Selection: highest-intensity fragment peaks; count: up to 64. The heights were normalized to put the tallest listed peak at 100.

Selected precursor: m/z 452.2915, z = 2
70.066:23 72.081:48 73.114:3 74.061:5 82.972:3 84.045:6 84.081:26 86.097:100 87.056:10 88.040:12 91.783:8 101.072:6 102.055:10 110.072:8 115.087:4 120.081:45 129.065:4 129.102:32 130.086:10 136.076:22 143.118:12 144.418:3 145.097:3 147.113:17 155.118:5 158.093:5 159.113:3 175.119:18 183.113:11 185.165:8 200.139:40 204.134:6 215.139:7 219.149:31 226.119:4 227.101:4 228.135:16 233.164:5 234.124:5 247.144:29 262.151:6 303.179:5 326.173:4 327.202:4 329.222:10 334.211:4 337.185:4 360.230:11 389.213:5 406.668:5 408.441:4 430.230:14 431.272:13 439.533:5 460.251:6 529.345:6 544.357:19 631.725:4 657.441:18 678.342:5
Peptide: VFLLAGRK (confidence 99%)
Formula: C43H74N12O9
Calculated monoisotopic mass: 902.5702 Da
Precursor mass error: -1.9 ppm
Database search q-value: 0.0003
Measured neutral mass: 902.568 Da
Residues the ladder does not order: V1-F2, A5-R7
Fragment ions: 72.081 (imm. V), 84.081 (imm. K-NH3), 86.097 (imm. L/I), 101.072 (int(AG-CO)), 120.081 (imm. F), 129.065 (int(AG)), 129.102 (y1-H2O), 130.086 (y1-NH3), 147.113 (y1), 219.149 (a2), 247.144 (b2), 329.222 (y6++), 360.230 (b3), 431.272 (y4), 657.441 (y6)

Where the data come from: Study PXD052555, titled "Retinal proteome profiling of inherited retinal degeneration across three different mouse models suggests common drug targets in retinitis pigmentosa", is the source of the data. The origin of the sample is Mus musculus. The sample: material: retina; genotype: wild type; health: healthy; time: postnatal day 38; setting: dark rearing to postnatal day 28, then cyclic light rearing for 9 days; sex: male. Proteolysis: trypsin. Acquisition: HCD on Q Exactive.